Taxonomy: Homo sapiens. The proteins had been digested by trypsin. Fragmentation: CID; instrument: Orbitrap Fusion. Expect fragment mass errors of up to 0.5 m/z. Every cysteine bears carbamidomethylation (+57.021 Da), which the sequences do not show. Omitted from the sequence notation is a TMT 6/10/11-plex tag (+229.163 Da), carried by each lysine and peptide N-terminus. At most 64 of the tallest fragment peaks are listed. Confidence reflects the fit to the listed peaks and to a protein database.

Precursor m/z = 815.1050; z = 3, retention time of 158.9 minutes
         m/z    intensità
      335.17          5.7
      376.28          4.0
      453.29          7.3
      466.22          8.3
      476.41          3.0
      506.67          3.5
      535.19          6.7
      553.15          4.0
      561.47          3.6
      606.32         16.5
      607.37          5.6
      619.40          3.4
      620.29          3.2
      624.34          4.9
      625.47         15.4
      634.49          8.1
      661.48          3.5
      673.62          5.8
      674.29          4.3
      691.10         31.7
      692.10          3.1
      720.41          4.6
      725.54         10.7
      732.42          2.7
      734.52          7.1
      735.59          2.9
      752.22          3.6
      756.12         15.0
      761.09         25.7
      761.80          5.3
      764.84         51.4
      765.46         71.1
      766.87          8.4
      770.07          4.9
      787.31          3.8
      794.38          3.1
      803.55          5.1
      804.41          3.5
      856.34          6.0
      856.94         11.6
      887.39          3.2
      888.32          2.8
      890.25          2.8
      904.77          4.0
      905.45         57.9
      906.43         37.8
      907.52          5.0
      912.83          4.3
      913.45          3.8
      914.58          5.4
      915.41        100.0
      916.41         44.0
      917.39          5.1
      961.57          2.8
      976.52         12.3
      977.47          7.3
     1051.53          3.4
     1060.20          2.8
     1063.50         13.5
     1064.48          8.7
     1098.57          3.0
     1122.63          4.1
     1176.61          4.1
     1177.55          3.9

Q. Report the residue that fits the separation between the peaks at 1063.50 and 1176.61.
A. Observed difference: 113.11. Matching residue: leucine or isoleucine (L/I). Residue mass: 113.08.

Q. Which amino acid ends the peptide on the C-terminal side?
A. Arginine (R).

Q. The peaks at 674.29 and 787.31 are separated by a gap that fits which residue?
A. The peaks are 113.02 apart, matching leucine or isoleucine (L/I) with residue mass 113.08.

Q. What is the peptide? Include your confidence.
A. SIEDLQPPSALSAPFTNSLAR [0.99]

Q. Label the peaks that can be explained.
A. y12++ = 624.34, b10-H2O++ = 625.47, b10++ = 634.49, b4 = 674.29, b11++ = 691.10, b12-H2O++ = 725.54, y15-H2O++ = 756.12, b13-H2O++ = 761.09, y15++ = 764.84, b5 = 787.31, y8 = 905.45, y8 isotope = 906.43, b6 = 915.41, b6 isotope = 916.41, y9 = 976.52, y9 isotope = 977.47, y10 = 1063.50, y10 isotope = 1064.48, y11 = 1176.61, y11 isotope = 1177.55

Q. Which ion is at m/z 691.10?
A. The ion at m/z 691.10 is b11++, corresponding to the first 11 residues (SIEDLQPPSAL), charge 2+.